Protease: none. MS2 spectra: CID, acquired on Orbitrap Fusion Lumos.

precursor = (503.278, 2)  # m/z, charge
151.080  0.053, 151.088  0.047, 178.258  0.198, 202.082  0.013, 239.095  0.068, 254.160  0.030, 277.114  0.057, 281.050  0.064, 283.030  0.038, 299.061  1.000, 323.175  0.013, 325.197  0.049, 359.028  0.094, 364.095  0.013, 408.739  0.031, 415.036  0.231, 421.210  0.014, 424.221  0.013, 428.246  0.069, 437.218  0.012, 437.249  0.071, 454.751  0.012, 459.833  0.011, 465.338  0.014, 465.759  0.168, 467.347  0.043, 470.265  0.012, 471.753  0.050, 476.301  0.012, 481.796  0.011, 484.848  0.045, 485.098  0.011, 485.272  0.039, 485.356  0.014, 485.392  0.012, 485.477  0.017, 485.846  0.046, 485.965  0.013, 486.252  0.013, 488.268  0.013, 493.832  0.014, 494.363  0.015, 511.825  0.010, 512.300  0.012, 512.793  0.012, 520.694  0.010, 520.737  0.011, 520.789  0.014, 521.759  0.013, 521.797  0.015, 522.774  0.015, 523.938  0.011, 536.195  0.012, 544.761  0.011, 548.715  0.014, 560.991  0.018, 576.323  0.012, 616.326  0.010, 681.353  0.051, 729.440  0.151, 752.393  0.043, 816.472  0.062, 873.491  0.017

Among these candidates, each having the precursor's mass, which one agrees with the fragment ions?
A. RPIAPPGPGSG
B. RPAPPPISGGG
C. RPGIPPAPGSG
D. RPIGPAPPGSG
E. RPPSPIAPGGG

Select B (RPAPPPISGGG).

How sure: 0.99
Identified fragments:
- 202.082: internal-SGG
- 254.160: b2
- 277.114: y4
- 325.197: b3
- 408.739: b8(2+)
- 428.246: b9-H2O(2+)
- 437.249: b9(2+)
- 465.759: b10(2+)
- 681.353: y8
- 729.440: b7
- 752.393: y9
- 816.472: b8
- 873.491: b9